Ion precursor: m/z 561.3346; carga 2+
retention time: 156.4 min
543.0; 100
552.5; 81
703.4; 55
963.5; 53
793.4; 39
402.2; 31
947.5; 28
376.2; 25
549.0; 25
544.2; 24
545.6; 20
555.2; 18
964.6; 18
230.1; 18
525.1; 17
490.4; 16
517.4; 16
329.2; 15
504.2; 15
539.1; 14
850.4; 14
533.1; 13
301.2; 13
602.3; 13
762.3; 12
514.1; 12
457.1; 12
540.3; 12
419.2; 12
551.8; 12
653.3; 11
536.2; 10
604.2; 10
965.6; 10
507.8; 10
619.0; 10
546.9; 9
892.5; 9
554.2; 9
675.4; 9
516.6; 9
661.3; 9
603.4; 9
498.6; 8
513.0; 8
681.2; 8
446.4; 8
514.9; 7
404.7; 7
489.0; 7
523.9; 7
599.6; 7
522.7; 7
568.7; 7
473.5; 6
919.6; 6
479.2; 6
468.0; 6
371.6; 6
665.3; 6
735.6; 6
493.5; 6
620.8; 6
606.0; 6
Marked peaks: 419.2 -> y3, 665.3 -> y5, 793.4 -> y6, 329.2 -> b1, 703.4 -> b4, 850.4 -> b5, 947.5 -> b6, 402.2 -> y3-NH3, 301.2 -> a1, 675.4 -> a4, 552.5 -> prec-H2O++
Top candidate: (+229.16)-VQVFFPR (probable, 90%)
Mods: a TMT 6/10/11-plex tag on the N-terminus
Formula: C52[13C]4H85N12[15N]O11
Precursor error: -4.4 ppm
Cleavages seen: 5 of 6
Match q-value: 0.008
Protein: Serpin B12 (Serpinb8, A6JSW1)
Neutral mass: 1120.655 Da
Residues the ladder does not order: V3-F4

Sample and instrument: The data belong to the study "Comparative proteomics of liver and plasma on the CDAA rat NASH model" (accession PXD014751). Origin (species): Rattus norvegicus. For digestion, trypsin was used. Instrument: Orbitrap Fusion Lumos (fragmentation by CID). MS2 resolution: low (0.5 m/z tolerance).